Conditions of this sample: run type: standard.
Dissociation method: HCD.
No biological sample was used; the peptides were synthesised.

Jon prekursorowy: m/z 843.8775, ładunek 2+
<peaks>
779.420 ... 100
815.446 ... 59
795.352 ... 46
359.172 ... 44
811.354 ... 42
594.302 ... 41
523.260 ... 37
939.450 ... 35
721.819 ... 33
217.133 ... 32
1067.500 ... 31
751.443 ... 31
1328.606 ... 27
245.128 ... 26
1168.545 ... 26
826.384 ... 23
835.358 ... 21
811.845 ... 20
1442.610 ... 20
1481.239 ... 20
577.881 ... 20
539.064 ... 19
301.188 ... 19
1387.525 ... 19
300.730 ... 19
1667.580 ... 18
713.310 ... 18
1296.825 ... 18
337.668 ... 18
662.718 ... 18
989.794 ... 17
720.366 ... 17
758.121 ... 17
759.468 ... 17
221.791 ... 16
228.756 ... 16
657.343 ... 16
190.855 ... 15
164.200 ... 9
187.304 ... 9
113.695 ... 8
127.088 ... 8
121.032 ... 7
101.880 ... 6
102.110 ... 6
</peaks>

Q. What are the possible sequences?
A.
#1 PFNC[Carbamidomethyl]TQC[Carbamidomethyl]GKAFNSR (prob. 99%)

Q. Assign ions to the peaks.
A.
mz,ion
217.133,a_2
245.128,b_2
359.172,b_3
523.260,y_4
594.302,y_5
713.310,b_12++
721.819,y_12++
779.420,y_7
795.352,y_13++
835.358,parent-NH3++
939.450,y_8
1067.500,y_9
1168.545,y_10
1328.606,y_11
1442.610,y_12

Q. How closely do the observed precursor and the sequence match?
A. Theory gives m/z 843.8774; the error is then +0.1 ppm.

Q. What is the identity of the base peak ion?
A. mz=779.420; ion=y_7; description=the last 7 residues (GKAFNSR), charge 1+

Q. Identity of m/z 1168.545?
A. The ion at m/z 1168.545 is y_10, corresponding to the last 10 residues (TQCGKAFNSR), charge 1+.